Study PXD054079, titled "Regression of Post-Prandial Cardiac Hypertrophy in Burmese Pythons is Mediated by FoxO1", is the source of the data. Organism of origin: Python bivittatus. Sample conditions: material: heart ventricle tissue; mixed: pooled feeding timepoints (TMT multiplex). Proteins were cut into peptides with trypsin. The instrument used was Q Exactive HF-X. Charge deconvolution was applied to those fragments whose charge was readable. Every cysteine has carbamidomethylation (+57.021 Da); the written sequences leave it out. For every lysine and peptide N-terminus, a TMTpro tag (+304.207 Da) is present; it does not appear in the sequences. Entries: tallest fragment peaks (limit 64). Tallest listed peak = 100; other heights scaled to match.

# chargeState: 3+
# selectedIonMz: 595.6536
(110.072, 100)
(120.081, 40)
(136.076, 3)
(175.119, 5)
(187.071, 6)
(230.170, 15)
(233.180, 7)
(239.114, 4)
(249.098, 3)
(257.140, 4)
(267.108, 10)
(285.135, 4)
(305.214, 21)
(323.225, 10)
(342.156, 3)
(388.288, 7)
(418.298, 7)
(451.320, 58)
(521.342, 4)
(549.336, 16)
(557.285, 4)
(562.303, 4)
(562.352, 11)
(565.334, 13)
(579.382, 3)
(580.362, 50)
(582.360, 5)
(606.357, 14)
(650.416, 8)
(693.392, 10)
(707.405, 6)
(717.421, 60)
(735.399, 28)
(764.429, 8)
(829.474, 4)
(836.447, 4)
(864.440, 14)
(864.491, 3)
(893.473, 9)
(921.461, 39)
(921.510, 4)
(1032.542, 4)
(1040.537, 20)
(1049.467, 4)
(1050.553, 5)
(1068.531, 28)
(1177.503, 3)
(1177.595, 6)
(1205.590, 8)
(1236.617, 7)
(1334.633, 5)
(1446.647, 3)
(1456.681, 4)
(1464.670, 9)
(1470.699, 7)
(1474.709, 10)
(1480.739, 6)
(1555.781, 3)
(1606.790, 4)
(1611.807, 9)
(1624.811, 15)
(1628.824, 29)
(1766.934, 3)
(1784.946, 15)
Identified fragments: 110.072 -> imm H | 717.421 -> y3 | 451.320 -> y1 | 580.362 -> y2 | 120.081 -> imm F | 921.461 -> b6 | 1068.531 -> b7 | 735.399 -> b4 | 305.214 -> cleaved tag | 1040.537 -> a7 | 549.336 -> b2 | 1784.946 -> parent | 864.440 -> b5 | 606.357 -> b3 | 562.352 -> y2-18 | 267.108 -> internal-HE | 893.473 -> a6 | 1205.590 -> b8 | 1236.617 -> y8 | 187.071 -> internal-GE | 1177.595 -> a8 | 707.405 -> a4 | 1050.553 -> y6 | 1334.633 -> b9 | 521.342 -> a2 | 1032.542 -> y6-18 | 836.447 -> a5 | 921.510 -> y5 | 285.135 -> internal-FH | 239.114 -> internal-HE-28 | 257.140 -> internal-FH-28 | 864.491 -> y4 | 249.098 -> internal-HE-18 | 342.156 -> internal-GFH
Likeliest peptide: PFGEEGFHEK, probability 0.99
PTMs: only the fixed ones
Formula: C70[13C]14H123N15[15N]4O23
Theoretical neutral mass: 1783.9390 Da
Error: -0.0 ppm
Bond coverage: 8 of 9
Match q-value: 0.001
Organism: Python bivittatus